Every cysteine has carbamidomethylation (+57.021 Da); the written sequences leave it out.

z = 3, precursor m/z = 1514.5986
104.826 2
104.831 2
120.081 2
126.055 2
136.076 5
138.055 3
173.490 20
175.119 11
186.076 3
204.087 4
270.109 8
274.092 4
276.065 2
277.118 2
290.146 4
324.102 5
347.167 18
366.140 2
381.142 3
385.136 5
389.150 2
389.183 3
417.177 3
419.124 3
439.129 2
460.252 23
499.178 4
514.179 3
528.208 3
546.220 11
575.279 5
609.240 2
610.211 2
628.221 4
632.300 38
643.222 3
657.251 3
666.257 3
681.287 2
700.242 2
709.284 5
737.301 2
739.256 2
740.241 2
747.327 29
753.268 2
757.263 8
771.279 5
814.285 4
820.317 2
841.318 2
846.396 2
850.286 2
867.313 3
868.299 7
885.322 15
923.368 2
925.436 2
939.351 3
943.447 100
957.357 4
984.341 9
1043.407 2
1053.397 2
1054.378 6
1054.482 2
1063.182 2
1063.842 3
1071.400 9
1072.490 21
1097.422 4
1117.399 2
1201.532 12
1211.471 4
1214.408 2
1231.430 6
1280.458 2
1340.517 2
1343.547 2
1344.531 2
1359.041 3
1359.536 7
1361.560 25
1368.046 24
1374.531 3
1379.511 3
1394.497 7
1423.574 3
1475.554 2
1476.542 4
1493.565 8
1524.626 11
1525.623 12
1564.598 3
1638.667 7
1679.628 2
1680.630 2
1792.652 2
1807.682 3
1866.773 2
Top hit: NPDGDEEGAWCYVADQPGDFEYCDLNYCEEPVDGDLGDR
ID confidence: very high
Calculated mass: 4540.7591 Da
Mass error: +3.3 ppm
Explained intensity: 82%
Bonds covered: 27 of 38
From protein: Prothrombin (F2, P00735)
Protein's organism: Bos taurus
Residues whose order the peaks leave open: N1-D5, P17-C23, D24-L25
Peak identities: y1 at 175.119, y2 at 290.146, y3 at 347.167, y4 at 460.252, y5 at 575.279, y6 at 632.300, y7 at 747.327, y8 at 846.396, y9 at 943.447, y10 at 1072.490, y11 at 1201.532, y12 at 1361.560, y12^2 at 681.287, y13 at 1524.626, y14 at 1638.667, y16 at 1866.773, y23^2 at 1368.046, b5 at 499.178, b6 at 628.221, b7 at 757.263, b8 at 814.285, b9 at 885.322, b10 at 1071.400, b11 at 1231.430, b12 at 1394.497, b13 at 1493.565, b14 at 1564.598, b15 at 1679.628, b16 at 1807.682, y9-H2O at 925.436, y10-H2O at 1054.482, y12-H2O at 1343.547, y12-NH3 at 1344.531, y23-H2O^2 at 1359.041, y23-NH3^2 at 1359.536, y24-NH3^2 at 1423.574, b4-H2O at 366.140, b6-H2O at 610.211, b7-H2O at 739.256, b7-NH3 at 740.241, b9-H2O at 867.313, b9-NH3 at 868.299, b10-H2O at 1053.397, b10-NH3 at 1054.378, b11-NH3 at 1214.408, b13-H2O at 1475.554, b13-NH3 at 1476.542, a10 at 1043.407, int. PDG at 270.109, int. CD at 276.065, int. FE at 277.118, int. CY at 324.102, int. PDGD at 385.136, int. CDL at 389.150, int. PGDF at 417.177, int. CEE at 419.124, int. YCD at 439.129, int. PDGDE at 514.179, int. PGDFE at 546.220, int. PDGDEE at 643.222, int. PGDFEY at 709.284, immonium F at 120.081, immonium Y at 136.076, y13 13C at 1525.623, b15 13C at 1680.630

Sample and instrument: This one is from Homo sapiens. Digestion of the proteins employed trypsin. Which instrument and fragmentation? Orbitrap Fusion and HCD.